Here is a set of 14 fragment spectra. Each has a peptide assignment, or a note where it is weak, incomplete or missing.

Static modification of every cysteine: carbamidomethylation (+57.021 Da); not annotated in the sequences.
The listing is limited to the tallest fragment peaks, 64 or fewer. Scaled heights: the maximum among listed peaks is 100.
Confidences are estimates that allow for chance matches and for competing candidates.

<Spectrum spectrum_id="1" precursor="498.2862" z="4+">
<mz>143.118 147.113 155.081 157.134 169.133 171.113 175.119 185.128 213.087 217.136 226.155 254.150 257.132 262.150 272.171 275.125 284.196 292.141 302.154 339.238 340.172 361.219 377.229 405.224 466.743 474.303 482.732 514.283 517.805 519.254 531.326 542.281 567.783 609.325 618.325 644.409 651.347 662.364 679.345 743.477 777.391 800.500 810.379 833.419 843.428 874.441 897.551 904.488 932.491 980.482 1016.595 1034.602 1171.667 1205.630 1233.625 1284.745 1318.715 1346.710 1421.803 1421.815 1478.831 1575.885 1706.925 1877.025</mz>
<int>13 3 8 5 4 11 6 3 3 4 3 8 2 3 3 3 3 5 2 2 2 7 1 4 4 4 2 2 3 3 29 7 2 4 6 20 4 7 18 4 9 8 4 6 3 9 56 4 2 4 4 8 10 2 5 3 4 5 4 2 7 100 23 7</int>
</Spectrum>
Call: IGIMPGHIHHPGVIGIVSR, high
Monoisotopic mass: 1989.1095 Da
Precursor mass error: +3.1 ppm
Bonds covered: 18 of 18
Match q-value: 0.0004
Interpreted peaks: {"a2": 143.118, "internal PG": 155.081, "b2": 171.113, "y1": 175.119, "internal PGV": 254.150, "y2": 262.150, "internal HH": 275.125, "b3": 284.196, "internal PGH": 292.141, "internal GIM": 302.154, "y3": 361.219, "internal PGHI": 405.224, "y4": 474.303, "y10^2+": 517.805, "y5": 531.326, "internal PGHIH": 542.281, "y6": 644.409, "internal PGHIHH": 679.345, "y7": 743.477, "y8": 800.500, "y9": 897.551, "y10-H2O": 1016.595, "y10": 1034.602, "y11": 1171.667, "y12": 1284.745, "a13": 1318.715, "b13": 1346.710, "y13": 1421.815, "y14": 1478.831, "y15": 1575.885, "y16": 1706.925, "y18": 1877.025}

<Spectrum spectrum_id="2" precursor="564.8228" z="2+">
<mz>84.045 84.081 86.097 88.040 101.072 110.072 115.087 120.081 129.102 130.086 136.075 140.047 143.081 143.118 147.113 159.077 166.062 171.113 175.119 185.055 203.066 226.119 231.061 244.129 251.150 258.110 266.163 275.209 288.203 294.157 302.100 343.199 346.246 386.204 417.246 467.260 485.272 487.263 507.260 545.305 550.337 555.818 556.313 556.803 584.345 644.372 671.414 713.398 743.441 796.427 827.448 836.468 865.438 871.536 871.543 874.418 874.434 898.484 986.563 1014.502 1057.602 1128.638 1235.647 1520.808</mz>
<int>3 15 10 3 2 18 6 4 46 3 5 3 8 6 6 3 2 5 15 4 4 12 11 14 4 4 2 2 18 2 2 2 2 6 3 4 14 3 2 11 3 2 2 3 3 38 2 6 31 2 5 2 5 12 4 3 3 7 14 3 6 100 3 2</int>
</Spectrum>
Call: AADKVVQEIR, high
Monoisotopic mass: 1127.6299 Da
Precursor mass error: +1.0 ppm
Bonds covered: 9 of 9
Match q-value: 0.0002
Interpreted peaks: {"immonium E-H2O": 84.045, "immonium K-NH3": 84.081, "immonium L/I": 86.097, "immonium D": 88.040, "immonium Q": 101.072, "a2": 115.087, "b2": 143.081, "y1": 175.119, "b3": 258.110, "y2": 288.203, "internal DKV": 343.199, "b4": 386.204, "y3": 417.246, "b5-H2O": 467.260, "b5": 485.272, "y4": 545.305, "p-H2O^2+": 555.818, "p-NH3^2+": 556.313, "b6": 584.345, "y5": 644.372, "y6": 743.441, "y7": 871.536, "y8": 986.563, "y9": 1057.602, "p": 1128.638}

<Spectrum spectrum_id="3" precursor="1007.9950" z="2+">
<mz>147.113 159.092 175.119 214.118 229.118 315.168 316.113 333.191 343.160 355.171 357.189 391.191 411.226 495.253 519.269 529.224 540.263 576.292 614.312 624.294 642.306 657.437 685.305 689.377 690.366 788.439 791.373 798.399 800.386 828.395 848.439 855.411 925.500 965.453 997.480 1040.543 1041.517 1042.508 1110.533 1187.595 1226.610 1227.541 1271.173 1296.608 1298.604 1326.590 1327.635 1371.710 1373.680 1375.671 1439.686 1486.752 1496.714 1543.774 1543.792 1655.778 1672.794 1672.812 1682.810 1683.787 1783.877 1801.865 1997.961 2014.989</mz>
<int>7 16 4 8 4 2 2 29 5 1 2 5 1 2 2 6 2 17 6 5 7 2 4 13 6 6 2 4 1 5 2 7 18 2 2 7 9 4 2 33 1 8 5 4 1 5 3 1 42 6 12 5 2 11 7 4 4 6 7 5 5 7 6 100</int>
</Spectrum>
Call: GGVEEGLWFDHVLGWWK, high
Monoisotopic mass: 2013.9737 Da
Precursor mass error: +0.9 ppm
Bonds covered: 14 of 16
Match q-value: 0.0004
Interpreted peaks: {"y1": 147.113, "immonium W": 159.092, "b3": 214.118, "internal VE": 229.118, "a4": 315.168, "internal EEG": 316.113, "y2": 333.191, "b4": 343.160, "internal GLW": 357.189, "y3": 519.269, "b6": 529.224, "y4": 576.292, "a7": 614.312, "b7-H2O": 624.294, "b7": 642.306, "y5": 689.377, "y6": 788.439, "b8": 828.395, "y7": 925.500, "y8": 1040.543, "y9": 1187.595, "b11": 1227.541, "b12": 1326.590, "y10": 1373.680, "b13": 1439.686, "y11": 1486.752, "b14": 1496.714, "y12": 1543.792, "y13-NH3": 1655.778, "y13": 1672.812, "b15": 1682.810, "y14-H2O": 1783.877, "y14": 1801.865}

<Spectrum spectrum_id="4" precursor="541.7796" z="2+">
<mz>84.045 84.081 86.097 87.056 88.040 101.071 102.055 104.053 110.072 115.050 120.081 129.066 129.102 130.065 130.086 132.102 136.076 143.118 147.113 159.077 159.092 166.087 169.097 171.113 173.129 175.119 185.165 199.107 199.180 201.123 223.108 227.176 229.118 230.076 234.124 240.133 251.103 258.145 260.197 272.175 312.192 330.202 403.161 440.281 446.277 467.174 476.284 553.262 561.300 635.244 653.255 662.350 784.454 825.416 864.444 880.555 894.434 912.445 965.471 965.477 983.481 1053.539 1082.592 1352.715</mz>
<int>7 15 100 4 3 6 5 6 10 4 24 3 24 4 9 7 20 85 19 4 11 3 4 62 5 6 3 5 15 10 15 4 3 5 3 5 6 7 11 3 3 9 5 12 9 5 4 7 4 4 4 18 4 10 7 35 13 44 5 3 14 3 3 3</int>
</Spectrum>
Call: VASYTDWIK, high
Monoisotopic mass: 1081.5444 Da
Precursor mass error: +0.2 ppm
Bonds covered: 8 of 8
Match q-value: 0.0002
Interpreted peaks: {"immonium K-NH3": 84.081, "immonium L/I": 86.097, "immonium D": 88.040, "y1-H2O": 129.102, "y1-NH3": 130.086, "immonium Y": 136.076, "a2": 143.118, "y1": 147.113, "internal AS": 159.077, "immonium W": 159.092, "b2": 171.113, "internal SY-CO": 223.108, "b3-H2O": 240.133, "internal SY": 251.103, "b3": 258.145, "y2": 260.197, "internal TDW": 403.161, "y3": 446.277, "internal SYTD": 467.174, "y4": 561.300, "y5": 662.350, "y6": 825.416, "y7-H2O": 894.434, "y7": 912.445, "y8-H2O": 965.471, "y8": 983.481}

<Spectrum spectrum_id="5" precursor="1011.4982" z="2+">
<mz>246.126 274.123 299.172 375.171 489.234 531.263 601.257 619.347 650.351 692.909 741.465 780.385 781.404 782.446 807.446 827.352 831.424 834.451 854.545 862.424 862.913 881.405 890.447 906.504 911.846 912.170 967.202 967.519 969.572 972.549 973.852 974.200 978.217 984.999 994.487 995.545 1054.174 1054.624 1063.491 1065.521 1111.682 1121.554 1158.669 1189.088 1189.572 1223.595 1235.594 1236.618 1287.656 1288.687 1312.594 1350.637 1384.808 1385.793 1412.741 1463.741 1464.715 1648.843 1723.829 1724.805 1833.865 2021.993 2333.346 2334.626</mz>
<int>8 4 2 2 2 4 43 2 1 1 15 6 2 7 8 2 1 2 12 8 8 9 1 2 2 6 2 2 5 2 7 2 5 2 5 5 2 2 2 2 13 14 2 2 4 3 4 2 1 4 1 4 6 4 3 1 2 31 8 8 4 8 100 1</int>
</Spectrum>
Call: AVQPYLDNPEFEPDFIK, fairly high
Monoisotopic mass: 2020.9782 Da
Precursor mass error: +1.8 ppm
Bonds covered: 5 of 16
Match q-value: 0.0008
Interpreted peaks: {"b3": 299.172, "y5": 619.347, "y14^2+": 862.424, "y9": 1121.554, "y10": 1235.594, "y11": 1350.637, "y14": 1723.829, "y15-H2O": 1833.865, "p": 2021.993}

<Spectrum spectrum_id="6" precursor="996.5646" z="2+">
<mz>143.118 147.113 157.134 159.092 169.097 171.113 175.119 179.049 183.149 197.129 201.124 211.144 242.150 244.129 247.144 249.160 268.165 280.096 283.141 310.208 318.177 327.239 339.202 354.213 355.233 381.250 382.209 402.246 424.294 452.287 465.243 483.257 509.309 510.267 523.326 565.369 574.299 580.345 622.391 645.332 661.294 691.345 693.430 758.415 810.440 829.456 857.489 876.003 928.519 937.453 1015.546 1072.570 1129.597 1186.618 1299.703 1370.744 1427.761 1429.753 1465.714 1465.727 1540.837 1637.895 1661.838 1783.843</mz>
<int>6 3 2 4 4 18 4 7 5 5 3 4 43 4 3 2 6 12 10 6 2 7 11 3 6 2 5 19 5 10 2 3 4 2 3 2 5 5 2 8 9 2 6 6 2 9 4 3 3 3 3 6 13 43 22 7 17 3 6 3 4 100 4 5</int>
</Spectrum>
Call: AVALPLGALGGGSVALAGDGGLR, high
Monoisotopic mass: 1991.1164 Da
Precursor mass error: -0.9 ppm
Bonds covered: 18 of 22
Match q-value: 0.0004
Interpreted peaks: {"a2": 143.118, "b2": 171.113, "y1": 175.119, "internal LP-CO": 183.149, "internal LP": 211.144, "b3": 242.150, "internal GSV": 244.129, "internal PLG": 268.165, "a4": 327.239, "internal PLGA": 339.202, "b4": 355.233, "internal VALP": 381.250, "y4": 402.246, "a5": 424.294, "b5": 452.287, "internal PLGALG": 509.309, "b6": 565.369, "y6": 574.299, "b7": 622.391, "y7": 645.332, "b8": 693.430, "y8": 758.415, "y19-H2O^2+": 810.440, "y9": 829.456, "y20^2+": 876.003, "y10": 928.519, "y11": 1015.546, "y12": 1072.570, "y13": 1129.597, "y14": 1186.618, "y15": 1299.703, "y16": 1370.744, "y17": 1427.761, "y18": 1540.837, "y19": 1637.895}

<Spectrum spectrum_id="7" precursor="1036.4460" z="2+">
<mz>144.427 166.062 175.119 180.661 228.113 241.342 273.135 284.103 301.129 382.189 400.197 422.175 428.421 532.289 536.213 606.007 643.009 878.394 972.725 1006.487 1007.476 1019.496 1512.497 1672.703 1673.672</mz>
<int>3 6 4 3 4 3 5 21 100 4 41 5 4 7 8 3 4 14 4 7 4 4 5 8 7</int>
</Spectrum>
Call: YHVTYDDGDKGWVNCDK, fairly high
Monoisotopic mass: 2070.8742 Da
Precursor mass error: +1.6 ppm
Bonds covered: 6 of 16
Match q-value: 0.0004
Interpreted peaks: {"a2": 273.135, "b2": 301.129, "b3-H2O": 382.189, "b3": 400.197, "y3": 422.175, "y4": 536.213, "y7": 878.394, "y8": 1006.487, "y14": 1672.703}

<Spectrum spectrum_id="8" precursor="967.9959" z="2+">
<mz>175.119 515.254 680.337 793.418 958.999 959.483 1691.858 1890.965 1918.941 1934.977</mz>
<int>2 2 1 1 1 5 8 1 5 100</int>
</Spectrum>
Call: KDRDQYVTINWNNIR, low
Interpreted peaks: {"y1": 175.119, "b4": 515.254, "p-H2O^2+": 958.999, "p-NH3^2+": 959.483, "y13": 1691.858, "p": 1934.977}

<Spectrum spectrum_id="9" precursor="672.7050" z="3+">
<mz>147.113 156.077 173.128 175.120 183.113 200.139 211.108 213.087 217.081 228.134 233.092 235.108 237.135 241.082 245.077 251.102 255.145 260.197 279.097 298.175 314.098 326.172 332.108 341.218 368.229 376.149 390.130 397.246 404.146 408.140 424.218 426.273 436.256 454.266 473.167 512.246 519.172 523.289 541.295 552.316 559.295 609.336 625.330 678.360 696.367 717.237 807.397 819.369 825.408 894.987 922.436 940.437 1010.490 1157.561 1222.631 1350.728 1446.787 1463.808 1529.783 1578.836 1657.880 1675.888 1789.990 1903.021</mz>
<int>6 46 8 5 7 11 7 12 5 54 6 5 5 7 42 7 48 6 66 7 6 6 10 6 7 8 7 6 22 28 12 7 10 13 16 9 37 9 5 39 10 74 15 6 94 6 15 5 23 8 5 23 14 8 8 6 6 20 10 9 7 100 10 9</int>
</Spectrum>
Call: INLPDIKDEQYKAEVLK, high
Monoisotopic mass: 2015.0939 Da
Precursor mass error: -0.4 ppm
Bonds covered: 9 of 16
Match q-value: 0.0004
Interpreted peaks: {"y1": 147.113, "a2": 200.139, "b2-NH3": 211.108, "b2": 228.134, "y2": 260.197, "internal LPD": 326.172, "b3": 341.218, "internal PDIK": 454.266, "y15^2+": 894.987, "y10": 1222.631, "y11": 1350.728, "y12-NH3": 1446.787, "y12": 1463.808, "y13": 1578.836, "y14-H2O": 1657.880, "y14": 1675.888, "y16": 1903.021}

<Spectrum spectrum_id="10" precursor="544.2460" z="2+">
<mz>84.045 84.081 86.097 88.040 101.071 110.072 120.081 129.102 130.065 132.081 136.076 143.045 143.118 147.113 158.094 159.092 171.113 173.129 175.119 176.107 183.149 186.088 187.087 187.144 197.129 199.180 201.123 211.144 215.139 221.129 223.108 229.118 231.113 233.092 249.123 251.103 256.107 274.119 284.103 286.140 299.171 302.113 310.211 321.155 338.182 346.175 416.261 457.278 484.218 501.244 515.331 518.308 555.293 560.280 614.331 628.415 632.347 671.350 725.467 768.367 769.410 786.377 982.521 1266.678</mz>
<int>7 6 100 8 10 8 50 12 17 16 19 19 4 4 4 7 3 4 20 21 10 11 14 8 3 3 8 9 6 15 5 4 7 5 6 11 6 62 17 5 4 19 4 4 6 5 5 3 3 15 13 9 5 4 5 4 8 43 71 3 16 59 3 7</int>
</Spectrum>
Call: DWDGLYYR, high
Monoisotopic mass: 1086.4771 Da
Precursor mass error: +0.4 ppm
Bonds covered: 6 of 7
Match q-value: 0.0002
Interpreted peaks: {"immonium L/I": 86.097, "a1": 88.040, "immonium Y": 136.076, "internal GL-CO": 143.118, "y1-NH3": 158.094, "immonium W": 159.092, "internal GL": 171.113, "y1": 175.119, "a2": 274.119, "b2-H2O": 284.103, "internal DGL": 286.140, "b2": 302.113, "y2-NH3": 321.155, "y2": 338.182, "y3-NH3": 484.218, "y3": 501.244, "y4": 614.331, "y5": 671.350, "y6-H2O": 768.367, "y6": 786.377}

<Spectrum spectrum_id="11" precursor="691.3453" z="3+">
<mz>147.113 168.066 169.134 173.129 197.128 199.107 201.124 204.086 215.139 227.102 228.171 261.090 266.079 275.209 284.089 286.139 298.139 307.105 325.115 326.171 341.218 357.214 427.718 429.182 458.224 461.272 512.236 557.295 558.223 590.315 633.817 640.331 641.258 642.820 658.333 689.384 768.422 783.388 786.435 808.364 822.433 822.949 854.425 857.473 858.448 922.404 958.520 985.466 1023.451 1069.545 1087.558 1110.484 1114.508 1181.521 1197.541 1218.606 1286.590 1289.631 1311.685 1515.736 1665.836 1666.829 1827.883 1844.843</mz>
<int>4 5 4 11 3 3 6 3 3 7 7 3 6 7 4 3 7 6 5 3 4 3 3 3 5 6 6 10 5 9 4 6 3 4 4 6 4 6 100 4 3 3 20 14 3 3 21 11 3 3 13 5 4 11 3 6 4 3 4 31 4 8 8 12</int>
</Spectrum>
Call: VKEAEPEAMETAPVEGEKK, high
Monoisotopic mass: 2071.0143 Da
Precursor mass error: -0.1 ppm
Bonds covered: 14 of 18
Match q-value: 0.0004
Interpreted peaks: {"y1": 147.113, "internal PV-CO": 169.134, "internal PV": 197.128, "internal EP-CO": 199.107, "internal EP": 227.102, "b2": 228.171, "internal ME": 261.090, "y2": 275.209, "internal VEG": 286.139, "internal AEP": 298.139, "internal PVE": 326.171, "b3": 357.214, "b8^2+": 427.718, "internal PEAM": 429.182, "internal KEAE": 458.224, "y4": 461.272, "internal PVEGE": 512.236, "b5": 557.295, "internal PEAME": 558.223, "y5": 590.315, "internal PVEGEK": 640.331, "y6": 689.384, "y7-H2O": 768.422, "b7": 783.388, "y7": 786.435, "b8": 854.425, "y8": 857.473, "y9": 958.520, "b9": 985.466, "y10-H2O": 1069.545, "y10": 1087.558, "b10": 1114.508, "b11-H2O": 1197.541, "y11": 1218.606, "b12": 1286.590, "y12": 1289.631, "y14": 1515.736, "y17": 1844.843}

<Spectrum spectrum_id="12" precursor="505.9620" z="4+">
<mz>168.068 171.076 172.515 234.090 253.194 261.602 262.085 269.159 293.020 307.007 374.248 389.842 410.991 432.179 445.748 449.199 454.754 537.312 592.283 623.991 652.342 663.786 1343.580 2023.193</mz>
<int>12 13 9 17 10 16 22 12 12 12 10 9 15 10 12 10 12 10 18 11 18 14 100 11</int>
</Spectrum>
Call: CTSNSQCCDQKDYAKR, fairly high
Monoisotopic mass: 2019.8197 Da
Precursor mass error: -0.4 ppm
Bonds covered: 7 of 15
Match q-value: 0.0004
Interpreted peaks: {"a2": 234.090, "b2": 262.085, "y4^2+": 269.159, "y3": 374.248, "y7-H2O^2+": 445.748, "y7^2+": 454.754, "y4": 537.312, "y9^2+": 592.283, "y5": 652.342, "y10-NH3^2+": 663.786, "y10": 1343.580}

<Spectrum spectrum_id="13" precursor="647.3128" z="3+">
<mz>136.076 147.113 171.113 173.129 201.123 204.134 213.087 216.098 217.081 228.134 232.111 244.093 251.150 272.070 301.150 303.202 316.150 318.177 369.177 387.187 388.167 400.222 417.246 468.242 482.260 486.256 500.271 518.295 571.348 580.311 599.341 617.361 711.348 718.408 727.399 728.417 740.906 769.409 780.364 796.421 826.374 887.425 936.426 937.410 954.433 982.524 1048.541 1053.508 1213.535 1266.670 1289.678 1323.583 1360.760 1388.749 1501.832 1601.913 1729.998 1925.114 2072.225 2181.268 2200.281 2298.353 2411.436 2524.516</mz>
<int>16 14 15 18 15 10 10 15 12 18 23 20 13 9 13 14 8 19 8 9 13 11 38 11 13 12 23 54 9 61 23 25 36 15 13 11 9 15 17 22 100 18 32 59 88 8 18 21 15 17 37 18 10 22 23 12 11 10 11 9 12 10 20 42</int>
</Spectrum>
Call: LGLSEVQCVQDMYNGVK, high
Monoisotopic mass: 1938.9179 Da
Precursor mass error: -0.7 ppm
Bonds covered: 12 of 16
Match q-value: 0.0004
Interpreted peaks: {"immonium Y": 136.076, "y1": 147.113, "b2": 171.113, "internal LS-CO": 173.129, "internal LS": 201.123, "internal QD-CO": 216.098, "internal SE": 217.081, "internal VQ": 228.134, "internal QD": 244.093, "y3": 303.202, "internal SEV": 316.150, "internal GLSE": 387.187, "internal VQC": 388.167, "y4-NH3": 400.222, "y4": 417.246, "b5-H2O": 482.260, "b5": 500.271, "a6": 571.348, "y5": 580.311, "b6": 599.341, "y6": 711.348, "b7": 727.399, "y7": 826.374, "b8": 887.425, "y8-H2O": 936.426, "y8-NH3": 937.410, "y8": 954.433, "y9": 1053.508, "y10": 1213.535, "y11-H2O": 1323.583}

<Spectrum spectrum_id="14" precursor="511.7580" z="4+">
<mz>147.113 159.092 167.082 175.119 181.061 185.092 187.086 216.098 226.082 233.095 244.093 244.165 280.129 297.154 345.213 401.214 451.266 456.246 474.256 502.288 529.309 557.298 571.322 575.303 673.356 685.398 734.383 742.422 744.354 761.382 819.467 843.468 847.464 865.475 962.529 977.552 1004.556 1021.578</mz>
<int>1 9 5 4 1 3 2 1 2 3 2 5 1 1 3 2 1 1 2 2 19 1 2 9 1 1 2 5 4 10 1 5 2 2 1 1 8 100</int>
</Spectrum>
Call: ENVNELKDCVTGGVPERK, fairly high
Monoisotopic mass: 2043.0055 Da
Precursor mass error: -1.3 ppm
Bonds covered: 6 of 17
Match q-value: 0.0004
Interpreted peaks: {"y1": 147.113, "a2": 216.098, "b2-H2O": 226.082, "b2": 244.093, "y4": 529.309, "y6": 685.398, "y7": 742.422, "y8": 843.468}

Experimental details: The sample is from Nematostella vectensis. The study compares proteomes, especially toxin abundances, across life stages of the sea anemone Nematostella vectensis. Unfertilized eggs (4 replicates) were re-run separately from other stages to avoid carry-over of abundant adult toxins, and one adult female sample was re-run for comparability with the earlier dataset. Proteins were digested with trypsin. For these measurements the instrument was Q Exactive. Fragments with a clear isotope pattern were recalculated as singly charged ions.